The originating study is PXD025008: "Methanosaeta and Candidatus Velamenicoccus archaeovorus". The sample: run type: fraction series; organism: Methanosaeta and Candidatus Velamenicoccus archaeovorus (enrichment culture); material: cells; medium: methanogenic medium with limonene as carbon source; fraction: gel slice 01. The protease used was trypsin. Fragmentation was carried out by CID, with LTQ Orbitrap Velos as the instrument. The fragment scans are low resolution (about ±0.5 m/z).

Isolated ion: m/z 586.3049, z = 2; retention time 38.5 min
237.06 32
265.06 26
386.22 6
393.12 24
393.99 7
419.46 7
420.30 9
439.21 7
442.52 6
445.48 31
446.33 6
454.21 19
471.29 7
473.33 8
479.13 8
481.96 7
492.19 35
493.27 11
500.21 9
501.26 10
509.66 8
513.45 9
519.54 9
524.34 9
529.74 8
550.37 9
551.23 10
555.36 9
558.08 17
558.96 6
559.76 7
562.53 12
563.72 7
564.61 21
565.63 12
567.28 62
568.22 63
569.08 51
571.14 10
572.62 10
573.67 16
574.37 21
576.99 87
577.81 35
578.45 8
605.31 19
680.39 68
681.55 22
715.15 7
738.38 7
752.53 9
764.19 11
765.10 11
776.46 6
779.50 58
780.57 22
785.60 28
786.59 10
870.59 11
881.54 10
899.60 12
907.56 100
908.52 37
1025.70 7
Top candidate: TYQVIFEGSK, near certain, 99%
Modified residues: none | Share of listed intensity explained: 53% | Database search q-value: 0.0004 | Neutral mass: 1170.595 Da | Order taken from the database: T1-Y2, G8-K10
Peak annotations: 237.06 a2, 265.06 b2, 393.12 b3, 393.99 b3 isotope, 420.30 y4, 454.21 y8++, 492.19 b4, 493.27 b4 isotope, 567.28 y5, 576.99 p-H2O++, 605.31 b5, 680.39 y6, 681.55 y6 isotope, 752.53 b6, 779.50 y7, 780.57 y7 isotope, 881.54 b7, 907.56 y8, 908.52 y8 isotope